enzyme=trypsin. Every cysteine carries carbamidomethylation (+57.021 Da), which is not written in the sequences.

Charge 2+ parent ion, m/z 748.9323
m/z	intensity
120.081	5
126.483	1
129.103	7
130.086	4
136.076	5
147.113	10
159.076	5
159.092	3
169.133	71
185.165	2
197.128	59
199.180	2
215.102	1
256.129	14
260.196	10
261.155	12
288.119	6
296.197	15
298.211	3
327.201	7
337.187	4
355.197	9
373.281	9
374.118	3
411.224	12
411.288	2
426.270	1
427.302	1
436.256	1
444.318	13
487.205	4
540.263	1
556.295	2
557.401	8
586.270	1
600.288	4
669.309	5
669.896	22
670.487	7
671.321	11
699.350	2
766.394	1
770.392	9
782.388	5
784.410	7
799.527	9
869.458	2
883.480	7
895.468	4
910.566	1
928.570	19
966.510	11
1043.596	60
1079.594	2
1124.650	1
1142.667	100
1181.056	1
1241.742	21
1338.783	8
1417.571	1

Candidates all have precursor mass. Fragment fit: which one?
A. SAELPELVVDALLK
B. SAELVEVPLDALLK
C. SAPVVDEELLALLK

Final answer: C, SAPVVDEELLALLK. The number of matched b and y ions is 8 for A, 8 for B and 16 for C.

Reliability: 0.99
What each peak is: 129.103 -> y1-H2O, 130.086 -> y1-NH3, 147.113 -> y1, 159.076 -> b2, 169.133 -> PV-CO internal, 197.128 -> PV internal, 215.102 -> VD internal, 256.129 -> b3, 260.196 -> y2, 296.197 -> PVV internal, 298.211 -> LLA internal, 327.201 -> a4, 337.187 -> b4-H2O, 355.197 -> b4, 373.281 -> y3, 374.118 -> DEE internal, 411.224 -> PVVD internal, 436.256 -> b5-H2O, 444.318 -> y4, 487.205 -> DEEL internal, 540.263 -> PVVDE internal, 557.401 -> y5, 669.309 -> PVVDEE internal, 669.896 -> y12^2+, 670.487 -> y6, 799.527 -> y7, 910.566 -> y8-H2O, 928.570 -> y8, 1043.596 -> y9, 1124.650 -> y10-H2O, 1142.667 -> y10, 1241.742 -> y11, 1338.783 -> y12